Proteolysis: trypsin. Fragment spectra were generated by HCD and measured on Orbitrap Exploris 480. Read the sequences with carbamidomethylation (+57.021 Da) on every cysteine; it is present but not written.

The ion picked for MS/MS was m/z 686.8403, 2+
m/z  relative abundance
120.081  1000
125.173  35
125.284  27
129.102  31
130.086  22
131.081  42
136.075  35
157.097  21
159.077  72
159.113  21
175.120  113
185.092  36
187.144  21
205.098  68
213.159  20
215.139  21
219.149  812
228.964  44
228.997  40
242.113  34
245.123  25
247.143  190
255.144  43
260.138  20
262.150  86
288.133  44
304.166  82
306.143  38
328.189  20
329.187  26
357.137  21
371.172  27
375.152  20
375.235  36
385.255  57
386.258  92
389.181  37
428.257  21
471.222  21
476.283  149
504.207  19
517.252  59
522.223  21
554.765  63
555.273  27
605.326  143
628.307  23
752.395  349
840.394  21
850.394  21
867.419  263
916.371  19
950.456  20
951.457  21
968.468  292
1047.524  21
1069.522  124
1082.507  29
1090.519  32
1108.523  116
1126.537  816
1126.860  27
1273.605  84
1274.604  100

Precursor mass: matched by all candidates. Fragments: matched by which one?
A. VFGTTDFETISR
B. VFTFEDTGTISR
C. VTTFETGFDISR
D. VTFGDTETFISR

A - VFGTTDFETISR. Tally of matched b and y ions: 13 for A, 8 for B, 4 for C and 6 for D.

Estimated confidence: confident
Marked peaks: 175.120 y1, 262.150 y2, 375.235 y3, 476.283 y4, 605.326 y5, 752.395 y6, 867.419 y7, 968.468 y8, 1069.522 y9, 1126.537 y10, 1273.605 y11, 247.143 b2, 304.166 b3, 245.123 y2-NH3, 850.394 y7-NH3, 950.456 y8-H2O, 1108.523 y10-H2O, 554.765 y10-H2O(2+), 628.307 y11-H2O(2+), 219.149 a2, 131.081 internal GT-CO, 159.077 internal GT, 187.144 internal TI-CO, 205.098 internal FG, 215.139 internal TI, 288.133 internal FGT-H2O, 306.143 internal FGT, 375.152 internal GTTD, 120.081 imm(F), 951.457 y8-H2O 13C, 1274.604 y11 13C